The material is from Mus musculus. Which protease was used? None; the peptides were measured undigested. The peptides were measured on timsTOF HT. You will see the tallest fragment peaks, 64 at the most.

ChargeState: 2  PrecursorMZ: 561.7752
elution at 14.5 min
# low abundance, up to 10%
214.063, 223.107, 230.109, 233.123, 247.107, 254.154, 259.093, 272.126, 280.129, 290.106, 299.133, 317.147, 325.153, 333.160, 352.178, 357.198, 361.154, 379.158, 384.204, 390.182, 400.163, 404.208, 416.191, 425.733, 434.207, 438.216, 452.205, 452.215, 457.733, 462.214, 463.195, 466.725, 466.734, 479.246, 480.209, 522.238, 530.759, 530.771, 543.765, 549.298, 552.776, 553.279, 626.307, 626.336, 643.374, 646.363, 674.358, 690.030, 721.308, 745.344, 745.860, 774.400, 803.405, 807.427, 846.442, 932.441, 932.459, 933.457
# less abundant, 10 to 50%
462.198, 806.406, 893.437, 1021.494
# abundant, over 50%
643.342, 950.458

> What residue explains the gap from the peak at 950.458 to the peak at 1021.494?
The gap equals 71.036 and corresponds to alanine (A), which has a residue mass of 71.037.

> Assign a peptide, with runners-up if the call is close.
TAGSYPRLEE
Confidence in the match: 99%

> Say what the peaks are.
950.458 [y8], 643.342 [y5], 806.406 [y6], 893.437 [y7], 1021.494 [y9], 462.198 [b5-H2O], 299.133 [b4-H2O], 466.725 [y8-H2O 2+], 480.209 [b5], 846.442 [b8], 438.216 [y7-H2O 2+], 452.215 [a5], 932.441 [y8-H2O], 479.246 [b9-H2O 2+], 317.147 [b4], 259.093 [y2-H2O]

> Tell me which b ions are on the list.
b4, b5 and b8.

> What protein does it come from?
Syncollin (Sycn, Q8VCK7), residues 104 to 113.

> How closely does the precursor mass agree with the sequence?
With a calculated m/z of 561.7749, the error comes to +0.5 ppm.

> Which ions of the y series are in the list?
y5, y6, y7, y8 and y9.